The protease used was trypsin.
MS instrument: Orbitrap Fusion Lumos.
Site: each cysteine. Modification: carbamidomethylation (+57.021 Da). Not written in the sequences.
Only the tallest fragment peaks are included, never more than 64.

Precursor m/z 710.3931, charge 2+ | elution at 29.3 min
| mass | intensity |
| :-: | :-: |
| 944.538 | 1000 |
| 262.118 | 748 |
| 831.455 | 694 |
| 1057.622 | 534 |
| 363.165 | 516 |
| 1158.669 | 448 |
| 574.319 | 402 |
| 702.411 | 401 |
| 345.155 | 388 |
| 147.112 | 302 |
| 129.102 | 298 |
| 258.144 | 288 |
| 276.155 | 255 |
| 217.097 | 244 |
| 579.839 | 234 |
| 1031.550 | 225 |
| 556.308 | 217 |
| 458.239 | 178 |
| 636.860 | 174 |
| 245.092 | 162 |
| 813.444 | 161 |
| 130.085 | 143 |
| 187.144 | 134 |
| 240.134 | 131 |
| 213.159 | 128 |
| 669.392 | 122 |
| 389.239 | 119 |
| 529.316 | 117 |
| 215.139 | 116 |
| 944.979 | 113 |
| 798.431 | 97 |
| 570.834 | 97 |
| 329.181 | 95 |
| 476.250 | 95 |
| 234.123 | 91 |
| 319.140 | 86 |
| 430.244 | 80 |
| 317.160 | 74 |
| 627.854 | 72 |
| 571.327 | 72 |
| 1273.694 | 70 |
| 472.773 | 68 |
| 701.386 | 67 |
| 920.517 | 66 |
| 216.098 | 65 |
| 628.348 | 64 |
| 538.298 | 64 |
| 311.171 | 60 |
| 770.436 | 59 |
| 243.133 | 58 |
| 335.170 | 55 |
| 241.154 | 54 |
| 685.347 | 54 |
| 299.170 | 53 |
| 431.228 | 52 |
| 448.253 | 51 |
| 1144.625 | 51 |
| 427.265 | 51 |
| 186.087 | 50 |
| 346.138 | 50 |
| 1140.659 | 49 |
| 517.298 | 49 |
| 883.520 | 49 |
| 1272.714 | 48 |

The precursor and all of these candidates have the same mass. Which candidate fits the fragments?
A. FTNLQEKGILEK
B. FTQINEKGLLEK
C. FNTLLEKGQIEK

The answer is C, FNTLLEKGQIEK. The matched b and y ions number 15 for A, 9 for B and 20 for C.

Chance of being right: 99%
Fragment assignments:
y1 147.112
y2 276.155
y3 389.239
y4 517.298
y5 574.319
y6 702.411
y7 831.455
y8 944.538
y8++ 472.773
y9 1057.622
y9++ 529.316
y10 1158.669
y10++ 579.839
y11 1272.714
y11++ 636.860
b2 262.118
b3 363.165
b4 476.250
b9 1031.550
b10 1144.625
y1-H2O 129.102
y1-NH3 130.085
y2-H2O 258.144
y5-H2O 556.308
y7-H2O 813.444
y10-H2O 1140.659
y10-H2O++ 570.834
y11-H2O++ 627.854
b2-NH3 245.092
b3-H2O 345.155
b3-NH3 346.138
b4-H2O 458.239
b5-H2O 571.327
a2 234.123
a3 335.170
a4 448.253
precursor-H2O++ 701.386
internal GQ 186.087
internal TL-CO 187.144
internal TL 215.139
internal NT 216.098
internal LE 243.133
internal GQI 299.170
internal NTL-H2O 311.171
internal NTL 329.181
internal KGQI 427.265